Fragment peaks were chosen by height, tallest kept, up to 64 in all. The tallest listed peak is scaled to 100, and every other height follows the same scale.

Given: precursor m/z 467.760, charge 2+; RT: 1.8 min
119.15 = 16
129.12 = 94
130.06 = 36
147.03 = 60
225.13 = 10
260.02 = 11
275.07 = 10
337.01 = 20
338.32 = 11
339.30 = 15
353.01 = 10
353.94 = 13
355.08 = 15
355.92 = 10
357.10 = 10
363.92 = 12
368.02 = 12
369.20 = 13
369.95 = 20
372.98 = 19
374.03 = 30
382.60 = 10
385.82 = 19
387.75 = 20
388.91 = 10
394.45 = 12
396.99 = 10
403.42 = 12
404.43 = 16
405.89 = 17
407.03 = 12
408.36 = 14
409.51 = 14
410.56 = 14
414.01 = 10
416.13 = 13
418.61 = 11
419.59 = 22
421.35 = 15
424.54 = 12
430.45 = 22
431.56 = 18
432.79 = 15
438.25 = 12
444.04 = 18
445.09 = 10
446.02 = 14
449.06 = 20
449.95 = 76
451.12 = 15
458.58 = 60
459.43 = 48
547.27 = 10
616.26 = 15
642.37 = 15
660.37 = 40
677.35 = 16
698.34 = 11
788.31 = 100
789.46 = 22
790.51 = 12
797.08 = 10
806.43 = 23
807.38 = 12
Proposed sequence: CRLEGTKK 98%
Molecular formula: C38H71N13O12S
Bond coverage: 4 of 7
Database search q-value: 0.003
From protein: SPARC-like protein 1 (SPARCL1, Q14515)
Taxon: Homo sapiens
Precursor neutral mass: 933.505 Da
Order taken from the database: C1-R2, E4-T6
Fragment ions:
119.15 = 16 ?
129.12 = 94 y1-H2O+
130.06 = 36 ?
147.03 = 60 y1+
225.13 = 10 ?
260.02 = 11 b2+
275.07 = 10 y2+
337.01 = 20 ?
338.32 = 11 y6++
339.30 = 15 ?
353.01 = 10 ?
353.94 = 13 ?
355.08 = 15 b3-H2O+
355.92 = 10 ?
357.10 = 10 ?
363.92 = 12 ?
368.02 = 12 ?
369.20 = 13 ?
369.95 = 20 ?
372.98 = 19 b3+
374.03 = 30 ?
382.60 = 10 ?
385.82 = 19 ?
387.75 = 20 ?
388.91 = 10 ?
394.45 = 12 ?
396.99 = 10 ?
403.42 = 12 ?
404.43 = 16 ?
405.89 = 17 ?
407.03 = 12 ?
408.36 = 14 ?
409.51 = 14 ?
410.56 = 14 ?
414.01 = 10 ?
416.13 = 13 y4-NH3+ or y7++
418.61 = 11 ?
419.59 = 22 ?
421.35 = 15 ?
424.54 = 12 ?
430.45 = 22 ?
431.56 = 18 ?
432.79 = 15 ?
438.25 = 12 ?
444.04 = 18 ?
445.09 = 10 ?
446.02 = 14 ?
449.06 = 20 ?
449.95 = 76 ?
451.12 = 15 ?
458.58 = 60 prec-H2O++
459.43 = 48 ?
547.27 = 10 ?
616.26 = 15 ?
642.37 = 15 ?
660.37 = 40 b6+
677.35 = 16 ?
698.34 = 11 ?
788.31 = 100 b7+
789.46 = 22 b7+ iso1
790.51 = 12 ?
797.08 = 10 ?
806.43 = 23 ?
807.38 = 12 ?

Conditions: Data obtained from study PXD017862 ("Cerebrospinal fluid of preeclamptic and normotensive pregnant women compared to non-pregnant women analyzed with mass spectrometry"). Organism(s): Homo sapiens. Recorded for this sample: material: cerebrospinal fluid; clinical group: non-pregnant. Digestion enzyme: trypsin. These are HCD spectra acquired on Orbitrap Fusion Lumos. Fragment masses are of low resolution, good to about 0.5 m/z.